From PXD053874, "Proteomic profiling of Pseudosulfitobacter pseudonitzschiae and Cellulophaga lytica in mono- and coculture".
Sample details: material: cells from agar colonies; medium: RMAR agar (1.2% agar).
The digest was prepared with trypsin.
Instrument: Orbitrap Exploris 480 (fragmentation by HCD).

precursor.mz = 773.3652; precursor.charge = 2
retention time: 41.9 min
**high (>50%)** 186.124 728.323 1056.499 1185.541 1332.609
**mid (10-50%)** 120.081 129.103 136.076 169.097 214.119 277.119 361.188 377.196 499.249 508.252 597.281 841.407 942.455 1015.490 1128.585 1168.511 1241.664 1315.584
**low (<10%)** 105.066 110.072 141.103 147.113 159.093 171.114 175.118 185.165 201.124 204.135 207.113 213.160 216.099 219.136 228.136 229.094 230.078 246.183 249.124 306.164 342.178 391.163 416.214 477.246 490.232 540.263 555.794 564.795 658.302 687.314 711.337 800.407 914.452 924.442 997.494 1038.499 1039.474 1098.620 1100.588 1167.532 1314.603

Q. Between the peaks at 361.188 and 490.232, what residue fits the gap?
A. The spacing comes out at 129.044. That corresponds to glutamate (E), residue mass 129.043.

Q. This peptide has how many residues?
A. Number of residues: 13.

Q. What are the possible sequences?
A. {"NVFENTLMGYAMR": "99%"}

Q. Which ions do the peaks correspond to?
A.
120.081	Imm-F
136.076	Imm-Y
175.118	y1
186.124	a2
214.119	b2
216.099	int NT
249.124	int FE-CO
277.119	int FE
361.188	b3
377.196	y3
391.163	int FEN
490.232	b4
540.263	y4
597.281	y5
658.302	y11-NH3^2+
687.314	b6-H2O
728.323	y6
841.407	y7
924.442	y8-H2O
942.455	y8
1039.474	y9-NH3
1056.499	y9
1167.532	y10-H2O
1168.511	y10-NH3
1185.541	y10
1314.603	y11-H2O
1315.584	y11-NH3
1332.609	y11

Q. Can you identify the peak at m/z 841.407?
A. m/z 841.407 is assigned as y7, that is, the last 7 residues (LMGYAMR), charge 1+.

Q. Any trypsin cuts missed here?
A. No, none.

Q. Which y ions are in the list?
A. y1, y3, y4, y5, y6, y7, y8, y9, y10 and y11.